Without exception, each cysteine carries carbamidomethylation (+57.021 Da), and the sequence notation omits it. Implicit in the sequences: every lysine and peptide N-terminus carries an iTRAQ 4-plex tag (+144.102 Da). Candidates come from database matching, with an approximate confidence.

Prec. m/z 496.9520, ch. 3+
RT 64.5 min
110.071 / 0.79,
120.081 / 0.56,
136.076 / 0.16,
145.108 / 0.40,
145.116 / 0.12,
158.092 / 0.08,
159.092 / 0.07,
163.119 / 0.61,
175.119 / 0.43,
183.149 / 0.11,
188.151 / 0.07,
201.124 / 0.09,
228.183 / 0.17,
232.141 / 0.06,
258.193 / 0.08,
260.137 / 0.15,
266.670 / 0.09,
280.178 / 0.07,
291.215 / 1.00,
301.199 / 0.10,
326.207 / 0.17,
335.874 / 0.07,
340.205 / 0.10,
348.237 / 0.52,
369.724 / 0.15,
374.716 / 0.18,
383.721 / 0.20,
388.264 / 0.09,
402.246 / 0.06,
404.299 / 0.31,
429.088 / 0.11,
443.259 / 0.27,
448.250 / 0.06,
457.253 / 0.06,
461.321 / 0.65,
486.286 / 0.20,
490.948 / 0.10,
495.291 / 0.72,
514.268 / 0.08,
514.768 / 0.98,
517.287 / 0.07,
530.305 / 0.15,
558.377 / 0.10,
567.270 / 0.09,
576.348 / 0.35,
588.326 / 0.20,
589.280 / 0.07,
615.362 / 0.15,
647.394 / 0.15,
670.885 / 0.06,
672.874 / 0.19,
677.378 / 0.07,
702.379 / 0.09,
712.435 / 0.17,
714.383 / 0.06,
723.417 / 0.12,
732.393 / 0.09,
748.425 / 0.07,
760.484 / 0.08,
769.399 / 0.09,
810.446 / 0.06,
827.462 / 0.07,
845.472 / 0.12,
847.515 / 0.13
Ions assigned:
291.215	y1 +K
348.237	y2 +G
461.321	y3 +L
576.348	y4 +D
723.417	y5 +F
810.446	y6 +S
615.362	y8++ +KF
260.137	b1 +D
266.670	b2++ +K
340.205	b3++ +F
383.721	b4++ +S
457.253	b5++ +F
514.768	b6++ +D
748.425	b4-H2O
374.716	b4-H2O++
448.250	b5-H2O++
232.141	a1
490.948	prec-H2O+++
120.081	Imm-F
Candidate: DKFSFDLGK (very high, 99%)
Modified residues: only the fixed ones
Chemical formula: C61[13C]9H109N14[15N]3O18
Monoisotopic mass: 1487.8349 Da
Share of listed intensity explained: 42%
Bonds covered: 8 of 8
Protein's organism: Homo sapiens

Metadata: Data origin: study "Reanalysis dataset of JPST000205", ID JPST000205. Sample: Homo sapiens. Sample details: strain: HCT116; material: cells; health: colorectal cancer; itraq mix: metastatic clone (116, 117) vs non-metastatic parent clone (114, 115). The peptides come from proteins digested with trypsin. Instrument used: LTQ Orbitrap Velos.